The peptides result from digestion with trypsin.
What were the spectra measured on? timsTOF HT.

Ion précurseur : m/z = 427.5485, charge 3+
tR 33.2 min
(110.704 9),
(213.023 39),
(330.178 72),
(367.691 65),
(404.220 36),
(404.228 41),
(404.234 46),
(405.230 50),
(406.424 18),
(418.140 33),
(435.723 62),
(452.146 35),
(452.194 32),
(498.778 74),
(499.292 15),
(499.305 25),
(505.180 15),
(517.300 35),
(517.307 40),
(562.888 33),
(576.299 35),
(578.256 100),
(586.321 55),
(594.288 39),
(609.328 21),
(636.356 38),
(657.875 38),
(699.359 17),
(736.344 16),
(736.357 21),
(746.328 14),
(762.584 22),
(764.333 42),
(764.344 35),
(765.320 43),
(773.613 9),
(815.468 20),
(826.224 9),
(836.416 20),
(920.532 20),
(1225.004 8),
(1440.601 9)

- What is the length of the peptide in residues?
  Its length is 9 residues.

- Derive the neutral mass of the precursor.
  Take the m/z, subtract 1.00728, multiply what remains by 3, and you get 1279.624 Da.

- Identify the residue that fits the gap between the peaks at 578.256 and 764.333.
  Here the gap is 186.077, a match for tryptophan (W) with its residue mass of 186.079.

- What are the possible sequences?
  ERYEWLTQR
ID confidence: secure

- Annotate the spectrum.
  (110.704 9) [?],
(213.023 39) [?],
(330.178 72) [?],
(367.691 65) [?],
(404.220 36) [?],
(404.228 41) [?],
(404.234 46) [?],
(405.230 50) [?],
(406.424 18) [?],
(418.140 33) [?],
(435.723 62) [?],
(452.146 35) [?],
(452.194 32) [?],
(498.778 74) [?],
(499.292 15) [y4-H2O],
(499.305 25) [?],
(505.180 15) [?],
(517.300 35) [?],
(517.307 40) [y4],
(562.888 33) [?],
(576.299 35) [y8 2+],
(578.256 100) [b4],
(586.321 55) [?],
(594.288 39) [?],
(609.328 21) [?],
(636.356 38) [?],
(657.875 38) [?],
(699.359 17) [?],
(736.344 16) [?],
(736.357 21) [?],
(746.328 14) [b5-H2O],
(762.584 22) [?],
(764.333 42) [b5],
(764.344 35) [?],
(765.320 43) [?],
(773.613 9) [?],
(815.468 20) [?],
(826.224 9) [?],
(836.416 20) [?],
(920.532 20) [?],
(1225.004 8) [?],
(1440.601 9) [?]

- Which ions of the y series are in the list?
  y4 and y8.

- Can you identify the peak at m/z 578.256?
  At m/z 578.256 the ion is b4, which denotes the first 4 residues (ERYE), charge 1+.

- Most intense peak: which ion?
  The m/z 578.256 peak is b4, meaning the first 4 residues (ERYE), charge 1+.

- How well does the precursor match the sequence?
  Referenced to the computed m/z of 427.5509, the error is -5.7 ppm.